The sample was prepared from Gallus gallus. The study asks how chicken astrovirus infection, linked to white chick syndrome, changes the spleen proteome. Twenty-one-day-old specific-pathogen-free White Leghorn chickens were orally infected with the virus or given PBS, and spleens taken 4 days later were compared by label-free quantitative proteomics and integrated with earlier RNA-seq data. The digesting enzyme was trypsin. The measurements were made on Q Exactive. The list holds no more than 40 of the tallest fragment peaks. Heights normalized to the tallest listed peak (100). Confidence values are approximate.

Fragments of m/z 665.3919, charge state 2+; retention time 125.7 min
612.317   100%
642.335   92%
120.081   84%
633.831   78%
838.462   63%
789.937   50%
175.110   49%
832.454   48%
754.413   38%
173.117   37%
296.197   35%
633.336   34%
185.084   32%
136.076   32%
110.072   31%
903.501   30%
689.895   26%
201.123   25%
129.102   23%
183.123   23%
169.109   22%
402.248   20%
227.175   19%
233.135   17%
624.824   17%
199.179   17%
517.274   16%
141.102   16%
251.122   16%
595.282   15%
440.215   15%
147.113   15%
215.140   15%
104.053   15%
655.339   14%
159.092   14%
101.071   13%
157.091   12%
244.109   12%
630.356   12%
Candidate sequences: {"VTLLAPVNEVFK": 0.90}
Mods: none
Matched intensity: 21%
Observed mass: 1328.769 Da
Order taken from the database: V1-T2, P6-F11
What each peak is: imm. F (120.08), y1-18 (129.10), y1 (147.11), b2 (201.12), b3-18 (296.20), y7 (832.45), y8 (903.50)